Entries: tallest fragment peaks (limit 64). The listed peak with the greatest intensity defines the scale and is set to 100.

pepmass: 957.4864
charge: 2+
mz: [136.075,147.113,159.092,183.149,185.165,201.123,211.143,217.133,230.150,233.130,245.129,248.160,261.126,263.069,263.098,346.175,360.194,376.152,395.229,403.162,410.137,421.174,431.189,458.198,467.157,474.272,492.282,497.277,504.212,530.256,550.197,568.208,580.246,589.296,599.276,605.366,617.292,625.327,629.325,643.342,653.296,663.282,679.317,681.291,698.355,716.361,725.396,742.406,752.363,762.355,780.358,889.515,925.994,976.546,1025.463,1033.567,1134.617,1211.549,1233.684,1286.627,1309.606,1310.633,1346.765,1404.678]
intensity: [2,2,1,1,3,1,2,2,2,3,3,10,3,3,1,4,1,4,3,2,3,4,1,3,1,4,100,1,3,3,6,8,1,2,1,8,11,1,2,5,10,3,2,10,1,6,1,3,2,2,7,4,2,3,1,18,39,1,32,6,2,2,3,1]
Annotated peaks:
147.11,y1 +K
248.16,y2 +T
395.23,y3 +F
492.28,y4 +P
605.37,y5 +I
889.52,y8 +GQV
976.55,y9 +S
1033.57,y10 +G
1134.62,y11 +T
1233.68,y12 +V
1346.77,y13 +I
421.17,b4
568.21,b5 +M(+15.99)
681.29,b6 +I
780.36,b7 +V
1025.46,b10 +TGS
1309.61,b13 +GQV
230.15,y2-18
474.27,y4-18
403.16,b4-18
504.21,b5-64
550.20,b5-18
617.29,b6-64
663.28,b6-18
716.36,b7-64
762.36,b7-18
1404.68,b14-18
653.30,a6
752.36,a7
183.15,IP-28 internal
201.12,VT internal
211.14,IP internal
217.13,PF-28 internal
233.13,M(+15.99)I-28 internal
245.13,PF internal
261.13,M(+15.99)I internal
263.07,DM(+15.99) internal
346.18,PFT internal
360.19,M(+15.99)IV internal
376.15,DM(+15.99)I internal
410.14,FDM(+15.99) internal
467.16,GFDM(+15.99) internal
Proposed peptide: TGFDM(+15.99)IVTGSGQVIPFTK
Probability correct: 0.99
Modified residues: oxidation on M5; Monoisotopic mass: 1912.9605 Da; Error: -1.2 ppm; Measured neutral mass: 1912.958 Da; Order not fixed by the main ion series: T1-D4, G11-V13

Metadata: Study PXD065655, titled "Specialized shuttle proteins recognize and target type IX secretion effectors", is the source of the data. Source organism: Flavobacterium johnsoniae. Experimental condition: strain: CJ1827 (streptomycin-resistant derivative of ATCC 17061); material: cell lysate; medium: Casitone Yeast Extract (CYE); extract: anti-GFP co-immunoprecipitation after DSSO cross-linking. Protein digestion was performed with trypsin. Measured on Q Exactive Plus. These are deconvoluted peaks, so an ion of higher charge, the precursor included, can appear at its 1+ m/z.